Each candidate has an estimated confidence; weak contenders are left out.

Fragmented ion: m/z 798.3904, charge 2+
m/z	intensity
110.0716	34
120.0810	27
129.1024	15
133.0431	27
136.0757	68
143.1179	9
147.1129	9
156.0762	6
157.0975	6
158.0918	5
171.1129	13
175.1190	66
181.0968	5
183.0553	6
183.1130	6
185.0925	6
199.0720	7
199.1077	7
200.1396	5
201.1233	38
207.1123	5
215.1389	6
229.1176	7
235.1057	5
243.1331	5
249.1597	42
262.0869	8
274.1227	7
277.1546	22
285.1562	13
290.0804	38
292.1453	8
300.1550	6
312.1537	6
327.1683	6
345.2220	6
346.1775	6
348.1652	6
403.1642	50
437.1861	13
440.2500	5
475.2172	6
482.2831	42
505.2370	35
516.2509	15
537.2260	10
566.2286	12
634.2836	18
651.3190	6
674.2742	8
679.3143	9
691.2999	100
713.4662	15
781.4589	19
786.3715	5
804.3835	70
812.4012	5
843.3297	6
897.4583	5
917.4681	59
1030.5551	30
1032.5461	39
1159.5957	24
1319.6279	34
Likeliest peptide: YLC[Carbamidomethyl]ELLIGEGSADR - fairly high; or YLC[Carbamidomethyl]ELIIGEGSADR - very low
I/L variants: identical fragment masses.
PTMs: carbamidomethylation on C3
Formula: C68H110N18O24S
Calculated mass: 1594.7661 Da
Bond coverage: 9 of 13
Precursor neutral mass: 1594.766 Da
Marked peaks, assuming the first: 175.1190 [y1], 505.2370 [y5], 634.2836 [y6], 691.2999 [y7], 804.3835 [y8], 917.4681 [y9], 1030.5551 [y10], 1159.5957 [y11], 1319.6279 [y12], 277.1546 [b2], 437.1861 [b3], 566.2286 [b4], 679.3143 [b5], 158.0918 [y1-NH3], 674.2742 [y7-NH3], 786.3715 [y8-H2O], 249.1597 [a2], 651.3190 [a5], 143.1179 [IG-CO internal], 171.1129 [IG internal], 215.1389 [EL-CO internal], 243.1331 [EL internal], 262.0869 [C[Carbamidomethyl]E-CO internal], 274.1227 [LC[Carbamidomethyl] internal], 290.0804 [C[Carbamidomethyl]E internal], 300.1550 [IGE internal], 403.1642 [LC[Carbamidomethyl]E internal], 516.2509 [LC[Carbamidomethyl]EL internal], 133.0431 [immonium C(cam)], 136.0757 [immonium Y]

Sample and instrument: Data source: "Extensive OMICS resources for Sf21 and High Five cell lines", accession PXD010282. The study's record names Spodoptera frugiperda and Trichoplusia ni. Conditions of this sample: strain: Sf21; material: cells; extract: tryptic peptides, high pH reversed-phase prefractionated; method: MaxQuant Andromeda peak list, HCD FTMS. The protein sample was treated with trypsin for digestion. Where isotope peaks gave a fragment's charge, it was converted to its singly charged m/z.